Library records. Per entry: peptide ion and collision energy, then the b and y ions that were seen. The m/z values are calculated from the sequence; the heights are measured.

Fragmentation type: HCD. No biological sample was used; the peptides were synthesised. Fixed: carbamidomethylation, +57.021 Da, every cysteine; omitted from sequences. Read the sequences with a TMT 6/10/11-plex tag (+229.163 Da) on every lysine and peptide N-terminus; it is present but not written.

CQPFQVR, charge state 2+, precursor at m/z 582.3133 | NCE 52
175.119 : 6899 <y1>
274.187 : 1000 <y2>
390.201 : 7500 <b1>
402.246 : 400 <y3>
518.259 : 10000 <b2>
549.314 : 200 <y4>
615.312 : 400 <b3>
646.367 : 1300 <y5>
762.381 : 600 <b4>
774.426 : 200 <y6>

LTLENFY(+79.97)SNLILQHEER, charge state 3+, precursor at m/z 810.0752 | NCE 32
175.119 : 1400 <y1>
285.635 : 800 <y4++>
304.162 : 1700 <y2>
343.254 : 900 <b1>
349.664 : 400 <y5++>
406.206 : 1600 <y6++>
433.204 : 1400 <y3>
444.302 : 900 <b2>
462.749 : 1600 <y7++>
519.291 : 800 <y8++>
557.386 : 2500 <b3>
570.263 : 4199 <y4>
576.312 : 300 <y9++>
619.828 : 800 <y10++>
686.429 : 3799 <b4>
698.322 : 4399 <y5>
800.472 : 6602 <b5>
811.406 : 10000 <y6>
814.877 : 300 <y12++>
924.490 : 5098 <y7>
947.540 : 4299 <b6>
1037.574 : 1500 <y8>
1043.486 : 300 <y16++>
1127.553 : 400 <b16++>
1151.617 : 1200 <y9>
1190.570 : 1600 <b7>
1238.649 : 2200 <y10>
1277.602 : 300 <b8>
1391.645 : 1700 <b9>
1481.678 : 400 <y11>
1504.729 : 900 <b10>
1617.813 : 400 <b11>

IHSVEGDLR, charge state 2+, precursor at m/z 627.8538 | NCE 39
175.119 : 1700 <y1>
288.203 : 10000 <y2>
343.254 : 1899 <b1>
398.232 : 200 <b5++>
460.251 : 500 <y4>
480.313 : 1100 <b2>
484.256 : 500 <b7++>
567.345 : 800 <b3>
589.294 : 100 <y5>
666.414 : 300 <b4>
688.362 : 200 <y6>
775.394 : 600 <y7>
795.456 : 400 <b5>
852.478 : 200 <b6>
912.453 : 1000 <y8>
967.505 : 1801 <b7>

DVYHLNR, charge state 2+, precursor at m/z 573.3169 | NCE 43
175.119 : 5200 <y1>
289.162 : 1500 <y2>
345.197 : 5000 <b1>
372.698 : 2300 <b4++>
402.246 : 1100 <y3>
444.266 : 4700 <b2>
486.261 : 500 <b6++>
539.305 : 900 <y4>
607.329 : 10000 <b3>
702.368 : 1500 <y5>
744.388 : 3000 <b4>
801.437 : 3899 <y6>
971.515 : 600 <b6>

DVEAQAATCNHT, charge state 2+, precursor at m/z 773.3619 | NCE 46
257.124 : 1200 <y2>
345.197 : 5601 <b1>
371.167 : 200 <y3>
444.266 : 2800 <b2>
531.198 : 200 <y4>
573.308 : 10000 <b3>
644.345 : 5898 <b4>
772.404 : 6602 <b5>
843.441 : 2900 <b6>
914.478 : 1100 <b7>
1015.526 : 200 <b8>

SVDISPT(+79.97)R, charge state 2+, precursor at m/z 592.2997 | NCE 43
175.119 : 4099 <y1>
317.202 : 2200 <b1>
416.271 : 900 <b2>
531.298 : 10000 <b3>
644.382 : 2000 <b4>
731.414 : 2300 <b5>

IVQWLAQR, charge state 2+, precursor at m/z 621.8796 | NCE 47
175.119 : 7598 <y1>
303.178 : 1000 <y2>
343.254 : 6602 <b1>
374.215 : 1500 <y3>
442.323 : 5498 <b2>
487.299 : 1200 <y4>
570.381 : 10000 <b3>
673.378 : 1200 <y5>
756.461 : 2700 <b4>
801.437 : 700 <y6>
869.545 : 500 <b5>
900.505 : 1200 <y7>
940.582 : 100 <b6>

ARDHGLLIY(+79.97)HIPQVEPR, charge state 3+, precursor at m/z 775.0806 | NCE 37
175.119 : 1300 <y1>
272.172 : 5601 <y2>
286.671 : 300 <b3++>
301.207 : 300 <b1>
355.201 : 300 <b4++>
363.201 : 500 <y6++>
383.712 : 800 <b5++>
401.214 : 300 <y3>
419.743 : 200 <y7++>
440.254 : 2300 <b6++>
457.308 : 200 <b2>
488.272 : 600 <y8++>
496.796 : 3601 <b7++>
500.283 : 300 <y4>
553.338 : 2600 <b8++>
572.335 : 1200 <b3>
628.341 : 400 <y5>
674.852 : 3000 <b9++>
709.394 : 300 <b4>
725.394 : 10000 <y6>
743.382 : 3101 <b10++>
766.416 : 500 <b5>
799.924 : 400 <b11++>
838.478 : 1400 <y7>
879.500 : 500 <b6>
912.480 : 200 <b13++>
975.537 : 1000 <y8>
992.584 : 600 <b7>
1105.668 : 500 <b8>
1218.567 : 500 <y9>
1331.651 : 300 <y10>
1348.698 : 300 <b9>
1444.735 : 200 <y11>
1598.841 : 100 <b11>

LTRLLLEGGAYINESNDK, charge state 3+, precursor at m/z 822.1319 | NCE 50
300.705 : 2100 <b3++>
343.254 : 6299 <b1>
357.247 : 400 <b4++>
376.276 : 10000 <y1>
413.789 : 900 <b5++>
444.302 : 1801 <b2>
470.331 : 700 <b6++>
491.303 : 2000 <y2>
534.853 : 1801 <b7++>
563.363 : 2000 <b8++>
591.874 : 3601 <b9++>
600.403 : 2200 <b3>
605.346 : 1000 <y3>
627.393 : 1200 <b10++>
692.378 : 1899 <y4>
708.924 : 400 <b11++>
713.487 : 600 <b4>
821.420 : 200 <y5>
826.571 : 500 <b5>
935.463 : 500 <y6>
939.655 : 400 <b6>
1068.698 : 2000 <b7>
1125.719 : 300 <b8>
1182.741 : 1700 <b9>
1253.778 : 800 <b10>